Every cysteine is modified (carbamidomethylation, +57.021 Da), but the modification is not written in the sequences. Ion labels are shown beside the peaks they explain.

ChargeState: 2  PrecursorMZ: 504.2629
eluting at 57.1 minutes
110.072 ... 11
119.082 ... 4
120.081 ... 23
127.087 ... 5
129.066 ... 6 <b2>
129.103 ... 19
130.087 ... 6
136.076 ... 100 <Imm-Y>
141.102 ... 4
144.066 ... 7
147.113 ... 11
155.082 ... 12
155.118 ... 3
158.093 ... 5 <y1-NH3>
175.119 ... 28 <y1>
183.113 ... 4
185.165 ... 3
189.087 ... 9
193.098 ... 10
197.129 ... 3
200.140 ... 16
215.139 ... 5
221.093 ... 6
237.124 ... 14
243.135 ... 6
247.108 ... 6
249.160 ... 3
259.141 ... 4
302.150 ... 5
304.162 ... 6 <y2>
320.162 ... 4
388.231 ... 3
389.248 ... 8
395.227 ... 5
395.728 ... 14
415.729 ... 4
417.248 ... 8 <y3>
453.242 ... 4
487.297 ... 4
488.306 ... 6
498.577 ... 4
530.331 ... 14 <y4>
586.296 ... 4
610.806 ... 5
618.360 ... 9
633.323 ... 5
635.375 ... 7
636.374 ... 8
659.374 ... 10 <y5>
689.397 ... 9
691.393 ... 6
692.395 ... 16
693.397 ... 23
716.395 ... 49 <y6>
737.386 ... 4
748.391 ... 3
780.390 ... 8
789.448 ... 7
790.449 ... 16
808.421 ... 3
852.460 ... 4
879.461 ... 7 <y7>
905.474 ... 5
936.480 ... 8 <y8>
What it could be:
1. AGYGELIER: 99%
Mods: none | Formula: C44H70N12O15 | Theoretical neutral mass: 1006.5084 Da | Mass error: +2.9 ppm | Matched intensity: 38% | Bond coverage: 8 of 8 | Protein match: ATP-dependent RNA helicase (A0A8R2QYR7) | Position in protein: 374-382 | Observed mass: 1006.511 Da | Residues whose order the peaks leave open: none

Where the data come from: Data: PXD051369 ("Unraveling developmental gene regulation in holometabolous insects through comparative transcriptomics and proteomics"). Source organism: Bombyx mori. Protease: trypsin. Note that the data were acquired on Orbitrap Exploris 480 with HCD fragmentation.